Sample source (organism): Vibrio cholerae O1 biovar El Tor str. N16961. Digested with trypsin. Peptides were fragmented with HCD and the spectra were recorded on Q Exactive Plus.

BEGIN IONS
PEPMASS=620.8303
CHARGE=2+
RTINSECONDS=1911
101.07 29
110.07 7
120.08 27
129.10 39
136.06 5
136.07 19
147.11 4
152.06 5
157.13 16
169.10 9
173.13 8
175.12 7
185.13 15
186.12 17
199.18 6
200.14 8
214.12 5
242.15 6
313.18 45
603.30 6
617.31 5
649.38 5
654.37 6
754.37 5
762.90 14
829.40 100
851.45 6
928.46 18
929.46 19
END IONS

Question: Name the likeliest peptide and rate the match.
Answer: ALQVPELEGER
Conf.: 99%

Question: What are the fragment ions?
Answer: immonium Q (101.07), a_2+ (157.13), y_1+ (175.12), b_2+ (185.13), internal-LQ (242.15), b_3+ (313.18), y_5+ (603.30), y_7+ (829.40), y_8+ (928.46), y_8+ isotope (929.46)

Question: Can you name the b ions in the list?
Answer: b2 and b3.

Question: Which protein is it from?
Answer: Ribosomal RNA small subunit methyltransferase G (rsmG, Q9KNG5), residues 191 to 201.

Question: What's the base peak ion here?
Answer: Identity of m/z 829.40: y_7+ - the last 7 residues (PELEGER), charge 1+.

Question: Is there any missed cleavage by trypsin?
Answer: No, none.